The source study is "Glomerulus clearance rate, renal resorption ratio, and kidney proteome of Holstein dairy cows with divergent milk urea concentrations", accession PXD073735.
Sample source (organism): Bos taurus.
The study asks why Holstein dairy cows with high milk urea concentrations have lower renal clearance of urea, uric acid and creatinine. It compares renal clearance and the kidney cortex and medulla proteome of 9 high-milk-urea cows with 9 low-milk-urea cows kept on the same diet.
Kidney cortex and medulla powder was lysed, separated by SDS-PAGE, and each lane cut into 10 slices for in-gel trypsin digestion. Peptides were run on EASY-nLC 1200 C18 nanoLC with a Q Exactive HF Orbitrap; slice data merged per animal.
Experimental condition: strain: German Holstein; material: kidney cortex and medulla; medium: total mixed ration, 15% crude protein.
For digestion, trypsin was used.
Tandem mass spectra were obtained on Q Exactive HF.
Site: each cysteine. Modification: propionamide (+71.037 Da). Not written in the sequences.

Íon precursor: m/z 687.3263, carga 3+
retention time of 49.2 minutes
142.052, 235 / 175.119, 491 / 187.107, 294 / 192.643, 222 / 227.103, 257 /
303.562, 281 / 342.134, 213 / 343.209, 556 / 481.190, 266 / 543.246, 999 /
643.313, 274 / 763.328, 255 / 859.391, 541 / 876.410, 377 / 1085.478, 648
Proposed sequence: VSGISM(ox)DVAVPEDTGQDPAR
ID confidence: strong
Competing matches: none in contention
Modifications: oxidation on M6
Formula: C84H138N24O34S
Calculated mass: 2058.9528 Da
Error: +2.1 ppm
Bond coverage: 7 of 19
Source protein: Basement membrane-specific heparan sulfate proteoglycan core protein (HSPG2, A0AAA9TDR0)
Position in protein: 1103-1122
Protein's organism: Bos taurus
Measured neutral mass: 2058.957 Da
Explained peaks:
mz,ion
543.246,y10(2+)
1085.478,y10
343.209,y3
859.391,y8
175.119,y1
876.410,b9
187.107,b2
643.313,y6
227.103,internal PE